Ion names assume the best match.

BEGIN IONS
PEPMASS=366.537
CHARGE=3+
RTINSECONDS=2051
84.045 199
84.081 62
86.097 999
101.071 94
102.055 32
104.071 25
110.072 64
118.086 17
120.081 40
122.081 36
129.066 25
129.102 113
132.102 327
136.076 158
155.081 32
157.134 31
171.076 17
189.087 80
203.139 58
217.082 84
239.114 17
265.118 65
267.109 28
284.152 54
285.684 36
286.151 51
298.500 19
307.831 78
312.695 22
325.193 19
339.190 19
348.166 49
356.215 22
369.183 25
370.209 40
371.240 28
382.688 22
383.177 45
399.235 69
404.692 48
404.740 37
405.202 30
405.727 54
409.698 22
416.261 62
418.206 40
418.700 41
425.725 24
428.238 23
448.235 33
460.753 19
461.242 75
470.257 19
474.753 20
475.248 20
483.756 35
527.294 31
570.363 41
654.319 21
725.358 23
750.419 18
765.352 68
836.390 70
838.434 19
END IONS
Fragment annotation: imm E-H2O 84.045, imm K-NH3 84.081, imm L/I 86.097, imm Q 101.071, imm E 102.055, imm H 110.072, y1 132.102, a2 189.087, y2 203.139, b2 217.082, int TH 239.114, b8++ 448.235, b9-H2O++ 474.753, b9++ 483.756, b6 654.319
Leading candidate: SETHKAIQAL, fairly high
PTMs: none
Elemental formula: C47H80N14O16
Calculated monoisotopic mass: 1096.5877 Da
Share of listed intensity explained: 52%
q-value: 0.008
From protein: Poly(U)-binding-splicing factor PUF60 (PUF60, Q9UHX1)
Residues: 523-532
Neutral mass: 1096.589 Da

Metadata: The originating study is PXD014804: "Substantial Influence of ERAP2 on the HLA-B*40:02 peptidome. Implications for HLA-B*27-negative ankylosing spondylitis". This one is from Homo sapiens. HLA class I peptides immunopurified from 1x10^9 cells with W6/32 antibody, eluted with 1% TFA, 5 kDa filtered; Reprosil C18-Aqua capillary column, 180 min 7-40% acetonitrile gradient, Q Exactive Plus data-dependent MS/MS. The sample: strain: HMy2.C1R transfected with HLA-B*40:02; material: B lymphoblastoid cells; extract: HLA class I-bound peptides (W6/32 immunoaffinity, acid elution). Sample preparation did not include digestion with a protease. For these spectra the fragmentation method was HCD.